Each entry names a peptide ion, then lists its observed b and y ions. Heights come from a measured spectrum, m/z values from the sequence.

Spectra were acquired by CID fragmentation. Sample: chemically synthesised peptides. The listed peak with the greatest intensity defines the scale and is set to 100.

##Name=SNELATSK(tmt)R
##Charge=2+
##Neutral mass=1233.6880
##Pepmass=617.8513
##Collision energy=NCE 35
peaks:
mz 175.119 abund 2 (y1)
mz 202.082 abund 4 (b2)
mz 331.125 abund 17 (b3)
mz 360.732 abund 5 (y4^2)
mz 396.250 abund 5 (y5^2)
mz 444.209 abund 13 (b4)
mz 452.793 abund 100 (y6^2)
mz 515.246 abund 19 (b5)
mz 517.314 abund 26 (y7^2)
mz 530.795 abund 5 (b8^2)
mz 532.377 abund 12 (y2)
mz 574.335 abund 24 (y8^2)
mz 703.326 abund 18 (b7)
mz 720.457 abund 19 (y4)
mz 791.494 abund 17 (y5)
mz 904.578 abund 9 (y6)
mz 1033.620 abund 6 (y7)
mz 1060.584 abund 17 (b8)
$$$$

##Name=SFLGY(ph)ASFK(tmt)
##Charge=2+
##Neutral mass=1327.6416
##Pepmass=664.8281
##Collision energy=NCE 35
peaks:
mz 235.108 abund 16 (b2)
mz 348.192 abund 14 (b3)
mz 376.276 abund 72 (y1)
mz 405.213 abund 7 (b4)
mz 491.236 abund 22 (y6^2)
mz 523.344 abund 48 (y2)
mz 547.778 abund 100 (y7^2)
mz 610.376 abund 65 (y3)
mz 621.312 abund 10 (y8^2)
mz 648.243 abund 44 (b5)
mz 681.413 abund 70 (y4)
mz 719.280 abund 31 (b6)
mz 806.312 abund 20 (b7)
mz 924.443 abund 23 (y5)
mz 953.380 abund 16 (b8)
mz 981.464 abund 75 (y6)
mz 1094.548 abund 5 (y7)
$$$$

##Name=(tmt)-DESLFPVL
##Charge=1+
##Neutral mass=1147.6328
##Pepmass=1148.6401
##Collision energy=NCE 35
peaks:
mz 345.197 abund 2 (b1)
mz 474.240 abund 5 (b2)
mz 561.272 abund 9 (b3)
mz 674.356 abund 32 (b4)
mz 675.408 abund 1 (y6)
mz 821.424 abund 100 (b5)
mz 918.477 abund 5 (b6)
mz 1017.545 abund 26 (b7)
$$$$

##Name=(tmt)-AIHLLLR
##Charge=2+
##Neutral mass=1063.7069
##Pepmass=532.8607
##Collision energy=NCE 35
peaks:
mz 175.119 abund 16 (y1)
mz 288.203 abund 3 (y2)
mz 301.207 abund 15 (b1)
mz 332.721 abund 50 (b4^2)
mz 389.263 abund 26 (b5^2)
mz 401.287 abund 4 (y3)
mz 414.291 abund 19 (b2)
mz 445.805 abund 9 (b6^2)
mz 514.371 abund 100 (y4)
mz 551.350 abund 31 (b3)
mz 651.430 abund 20 (y5)
mz 664.434 abund 24 (b4)
mz 764.514 abund 19 (y6)
mz 777.518 abund 34 (b5)
mz 890.602 abund 24 (b6)
$$$$

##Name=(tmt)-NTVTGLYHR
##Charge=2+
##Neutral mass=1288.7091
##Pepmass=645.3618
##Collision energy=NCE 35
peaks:
mz 294.666 abund 3 (y4^2)
mz 312.178 abund 7 (y2)
mz 344.213 abund 25 (b1)
mz 373.701 abund 4 (y6^2)
mz 423.235 abund 100 (y7^2)
mz 445.261 abund 29 (b2)
mz 473.759 abund 5 (y8^2)
mz 475.241 abund 12 (y3)
mz 544.329 abund 45 (b3)
mz 558.306 abund 24 (b8^2)
mz 588.325 abund 9 (y4)
mz 702.398 abund 20 (b5)
mz 746.394 abund 38 (y6)
mz 815.482 abund 48 (b6)
mz 845.463 abund 29 (y7)
mz 946.510 abund 34 (y8)
mz 978.546 abund 79 (b7)
mz 1115.605 abund 82 (b8)
$$$$

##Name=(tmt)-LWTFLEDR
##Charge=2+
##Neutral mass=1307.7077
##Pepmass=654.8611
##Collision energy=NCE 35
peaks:
mz 290.146 abund 67 (y2)
mz 343.254 abund 30 (b1)
mz 419.188 abund 2 (y3)
mz 529.334 abund 20 (b2)
mz 532.273 abund 4 (y4)
mz 630.381 abund 16 (b3)
mz 679.341 abund 7 (y5)
mz 777.450 abund 26 (b4)
mz 780.389 abund 17 (y6)
mz 890.534 abund 28 (b5)
mz 966.468 abund 48 (y7)
mz 1019.576 abund 100 (b6)
mz 1134.603 abund 76 (b7)
$$$$

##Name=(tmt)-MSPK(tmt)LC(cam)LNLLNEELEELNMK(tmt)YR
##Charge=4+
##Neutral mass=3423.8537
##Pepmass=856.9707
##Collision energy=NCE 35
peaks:
mz 338.182 abund 3 (y2)
mz 361.211 abund 13 (b1)
mz 413.744 abund 6 (y4^2)
mz 437.902 abund 3 (y8^3)
mz 448.243 abund 16 (b2)
mz 451.780 abund 19 (b4^2)
mz 475.597 abund 6 (y9^3)
mz 508.322 abund 23 (b5^2)
mz 527.307 abund 39 (y6^2)
mz 545.295 abund 6 (b3)
mz 561.626 abund 13 (y11^3)
mz 588.338 abund 42 (b6^2)
mz 591.829 abund 29 (y7^2)
mz 599.640 abund 13 (y12^3)
mz 637.335 abund 3 (y13^3)
mz 644.880 abund 35 (b7^2)
mz 656.350 abund 23 (y8^2)
mz 675.029 abund 10 (y14^3)
mz 695.440 abund 23 (y3)
mz 701.901 abund 100 (b8^2)
mz 712.892 abund 52 (y9^2)
mz 750.738 abund 19 (y16^3)
mz 777.413 abund 55 (y10^2)
mz 804.082 abund 26 (y17^3)
mz 814.985 abund 58 (b10^2)
mz 826.481 abund 45 (y4)
mz 841.935 abund 100 (y11^2)
mz 872.007 abund 35 (b11^2)
mz 898.956 abund 29 (y12^2)
mz 902.553 abund 16 (b4)
mz 936.528 abund 48 (b12^2)
mz 940.524 abund 32 (y5)
mz 955.498 abund 58 (y13^2)
mz 960.862 abund 23 (y19^3)
mz 993.213 abund 81 (y20^3)
mz 1001.049 abund 52 (b13^2)
mz 1012.040 abund 35 (y14^2)
mz 1015.637 abund 16 (b5)
mz 1022.224 abund 16 (y21^3)
mz 1029.900 abund 16 (b20^3)
mz 1053.608 abund 23 (y6)
mz 1057.591 abund 26 (b14^2)
mz 1069.062 abund 32 (y15^2)
mz 1084.255 abund 48 (b21^3)
mz 1122.113 abund 13 (b15^2)
mz 1125.604 abund 29 (y16^2)
mz 1175.668 abund 10 (b6)
mz 1182.650 abund 16 (y7)
mz 1186.634 abund 42 (b16^2)
mz 1205.619 abund 74 (y17^2)
mz 1243.176 abund 10 (b17^2)
mz 1262.161 abund 6 (y18^2)
mz 1288.752 abund 6 (b7)
mz 1300.197 abund 6 (b18^2)
mz 1311.693 abund 10 (y8)
mz 1365.718 abund 10 (b19^2)
mz 1402.795 abund 3 (b8)
mz 1424.777 abund 10 (y9)
mz 1553.819 abund 6 (y10)
mz 1796.905 abund 3 (y12)
mz 1909.989 abund 3 (y13)
$$$$

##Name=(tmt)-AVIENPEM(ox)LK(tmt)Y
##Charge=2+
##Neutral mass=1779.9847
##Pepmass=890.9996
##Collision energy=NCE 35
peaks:
mz 301.207 abund 16 (b1)
mz 400.276 abund 40 (b2)
mz 513.360 abund 34 (b3)
mz 539.339 abund 16 (y2)
mz 570.302 abund 1 (y7^2)
mz 642.402 abund 68 (b4)
mz 652.423 abund 11 (y3)
mz 691.365 abund 2 (y9^2)
mz 740.900 abund 1 (y10^2)
mz 756.445 abund 71 (b5)
mz 799.459 abund 9 (y4)
mz 800.463 abund 100 (b10^2)
mz 853.498 abund 3 (b6)
mz 928.501 abund 2 (y5)
mz 982.541 abund 24 (b7)
mz 1025.554 abund 45 (y6)
mz 1129.576 abund 6 (b8)
mz 1139.597 abund 41 (y7)
mz 1242.660 abund 9 (b9)
mz 1268.639 abund 24 (y8)
mz 1381.724 abund 23 (y9)
mz 1480.792 abund 8 (y10)
$$$$

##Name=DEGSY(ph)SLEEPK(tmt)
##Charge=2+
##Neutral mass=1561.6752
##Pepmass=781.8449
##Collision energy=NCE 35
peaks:
mz 376.276 abund 12 (y1)
mz 473.328 abund 100 (y2)
mz 587.783 abund 1 (y7^2)
mz 602.371 abund 27 (y3)
mz 631.299 abund 3 (y8^2)
mz 632.160 abund 4 (b5)
mz 659.810 abund 6 (y9^2)
mz 719.192 abund 10 (b6)
mz 724.331 abund 8 (y10^2)
mz 731.414 abund 23 (y4)
mz 832.276 abund 8 (b7)
mz 844.498 abund 6 (y5)
mz 931.530 abund 11 (y6)
mz 961.319 abund 14 (b8)
mz 1090.361 abund 36 (b9)
mz 1174.559 abund 2 (y7)
mz 1187.414 abund 3 (b10)
$$$$

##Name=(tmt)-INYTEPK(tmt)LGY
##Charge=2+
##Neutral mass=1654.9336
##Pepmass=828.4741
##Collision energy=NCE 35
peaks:
mz 343.254 abund 16 (b1)
mz 457.297 abund 13 (b2)
mz 518.797 abund 2 (y7^2)
mz 620.361 abund 17 (b3)
mz 657.351 abund 1 (y9^2)
mz 709.445 abund 59 (y4)
mz 721.408 abund 12 (b4)
mz 737.937 abund 49 (b9^2)
mz 806.497 abund 100 (y5)
mz 850.451 abund 34 (b5)
mz 935.540 abund 11 (y6)
mz 947.504 abund 2 (b6)
mz 1036.588 abund 22 (y7)
mz 1199.651 abund 17 (y8)
mz 1313.694 abund 16 (y9)
$$$$